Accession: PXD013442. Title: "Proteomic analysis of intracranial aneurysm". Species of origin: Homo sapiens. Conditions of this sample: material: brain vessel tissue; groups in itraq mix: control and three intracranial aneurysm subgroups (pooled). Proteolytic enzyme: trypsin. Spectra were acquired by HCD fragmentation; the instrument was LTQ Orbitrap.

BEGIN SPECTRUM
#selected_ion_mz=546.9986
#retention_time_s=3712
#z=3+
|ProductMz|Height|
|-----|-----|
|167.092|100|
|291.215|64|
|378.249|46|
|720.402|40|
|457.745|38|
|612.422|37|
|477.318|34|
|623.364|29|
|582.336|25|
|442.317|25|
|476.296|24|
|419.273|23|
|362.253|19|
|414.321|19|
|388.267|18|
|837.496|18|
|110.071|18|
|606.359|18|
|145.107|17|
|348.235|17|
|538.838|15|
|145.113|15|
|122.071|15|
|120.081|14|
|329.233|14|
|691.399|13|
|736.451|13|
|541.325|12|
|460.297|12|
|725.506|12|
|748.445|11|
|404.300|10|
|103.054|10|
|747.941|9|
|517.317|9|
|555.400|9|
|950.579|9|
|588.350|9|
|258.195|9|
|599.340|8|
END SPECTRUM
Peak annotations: 291.215 -> y1; 378.249 -> y2; 477.318 -> y3; 606.359 -> y4; 720.402 -> y5; 457.745 -> y6++; 599.340 -> y9++; 691.399 -> y11++; 258.195 -> b1; 329.233 -> b2; 442.317 -> b3; 555.400 -> b4; 612.422 -> b5; 725.506 -> b6; 460.297 -> b7++; 517.317 -> b8++; 588.350 -> y4-H2O; 414.321 -> a3; 541.325 -> prec-NH3+++; 110.071 -> imm. H
Best match: (itraq4)-LAILGIH(cam)NEVSK(itraq4) [0.90]
Backbone bonds with an ion: 11 of 11
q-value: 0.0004
Protein: Alpha-actinin-1 (ACTN1, P12814)
Neutral mass: 1637.974 Da
Stretches of unproven order: none